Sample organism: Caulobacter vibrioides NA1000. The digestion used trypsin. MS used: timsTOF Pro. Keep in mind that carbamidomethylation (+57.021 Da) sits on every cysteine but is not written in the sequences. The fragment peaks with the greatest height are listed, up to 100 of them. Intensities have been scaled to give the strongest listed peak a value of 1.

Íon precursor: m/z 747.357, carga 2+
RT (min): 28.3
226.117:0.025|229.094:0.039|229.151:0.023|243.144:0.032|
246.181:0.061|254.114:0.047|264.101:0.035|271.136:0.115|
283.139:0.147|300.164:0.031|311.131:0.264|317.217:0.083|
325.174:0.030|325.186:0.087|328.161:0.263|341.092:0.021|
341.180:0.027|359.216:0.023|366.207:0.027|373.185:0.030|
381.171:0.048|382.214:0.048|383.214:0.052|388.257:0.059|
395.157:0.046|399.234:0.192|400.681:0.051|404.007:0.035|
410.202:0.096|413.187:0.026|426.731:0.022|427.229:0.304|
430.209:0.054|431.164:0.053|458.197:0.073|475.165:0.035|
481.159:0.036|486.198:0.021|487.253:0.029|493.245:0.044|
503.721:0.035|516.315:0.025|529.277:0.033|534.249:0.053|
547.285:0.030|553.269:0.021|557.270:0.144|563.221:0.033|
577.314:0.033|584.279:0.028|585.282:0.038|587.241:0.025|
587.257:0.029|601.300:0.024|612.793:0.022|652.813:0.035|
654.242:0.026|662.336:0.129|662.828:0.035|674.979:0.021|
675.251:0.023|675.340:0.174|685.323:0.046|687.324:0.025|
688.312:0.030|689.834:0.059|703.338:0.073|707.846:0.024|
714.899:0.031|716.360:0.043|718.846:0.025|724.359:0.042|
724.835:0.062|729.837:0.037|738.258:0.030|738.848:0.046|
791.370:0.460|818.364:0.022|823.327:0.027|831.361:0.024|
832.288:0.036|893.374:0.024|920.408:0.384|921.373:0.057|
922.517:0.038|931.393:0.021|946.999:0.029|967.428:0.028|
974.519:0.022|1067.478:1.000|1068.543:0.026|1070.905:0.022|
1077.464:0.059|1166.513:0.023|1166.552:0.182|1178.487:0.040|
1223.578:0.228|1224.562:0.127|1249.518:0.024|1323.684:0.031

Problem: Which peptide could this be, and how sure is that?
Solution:
  GNVGVFEDCQAAVK (secure)

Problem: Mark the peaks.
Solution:
ion	m/z
y2-NH3	229.151
a3	243.144
y2	246.181
b3-NH3	254.114
b3	271.136
a4	300.164
b4-NH3	311.131
y3	317.217
b4	328.161
y4	388.257
a5	399.234
b5-NH3	410.202
b5	427.229
y5	516.315
y9++	534.249
b6-NH3	557.270
y12-H2O++	652.813
a7	675.340
b7-H2O	685.323
b7	703.338
y13++	718.846
prec-NH3++	738.848
y7	791.370
b8	818.364
y8	920.408
y9	1067.478
y10	1166.552
y11	1223.578

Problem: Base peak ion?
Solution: Ion y9 is the peak at m/z 1067.478: the last 9 residues (FEDCQAAVK), charge 1+.

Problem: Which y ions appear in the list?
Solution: y2, y3, y4, y5, y7, y8, y9, y10, y11 and y13.